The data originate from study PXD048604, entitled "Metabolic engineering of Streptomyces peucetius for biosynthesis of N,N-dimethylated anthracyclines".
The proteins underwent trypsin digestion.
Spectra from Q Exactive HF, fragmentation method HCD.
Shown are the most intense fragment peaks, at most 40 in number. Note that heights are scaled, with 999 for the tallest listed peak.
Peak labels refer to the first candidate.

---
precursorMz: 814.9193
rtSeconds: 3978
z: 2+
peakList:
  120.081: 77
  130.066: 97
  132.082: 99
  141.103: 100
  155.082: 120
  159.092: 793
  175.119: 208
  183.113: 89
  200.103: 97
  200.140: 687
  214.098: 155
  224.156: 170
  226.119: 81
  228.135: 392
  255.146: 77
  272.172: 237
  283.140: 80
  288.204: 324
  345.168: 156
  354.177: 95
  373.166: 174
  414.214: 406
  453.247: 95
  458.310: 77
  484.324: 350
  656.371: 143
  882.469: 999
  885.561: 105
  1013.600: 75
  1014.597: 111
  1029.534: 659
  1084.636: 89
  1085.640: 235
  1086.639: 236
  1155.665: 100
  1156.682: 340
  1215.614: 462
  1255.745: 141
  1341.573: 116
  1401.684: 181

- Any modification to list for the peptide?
  No, none to report.

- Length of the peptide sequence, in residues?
  The peptide has 13 residues.

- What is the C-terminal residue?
  Arginine (R)

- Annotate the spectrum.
  y(1) at 175.119, y(2) at 272.172, y(4) at 484.324, y(6) at 656.371, y(8) at 882.469, y(9) at 1029.534, y(10) at 1215.614, y(11) at 1401.684, b(2) at 228.135, b(3) at 414.214, y(2)-NH3 at 255.146, a(2) at 200.140, WW-CO internal at 345.168, WW internal at 373.166, F immonium at 120.081, W immonium at 159.092

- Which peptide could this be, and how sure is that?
  NIWWFPEGDLVPR - 99%

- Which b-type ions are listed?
  b2 and b3.

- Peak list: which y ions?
  y1, y2, y4, y6, y8, y9, y10 and y11.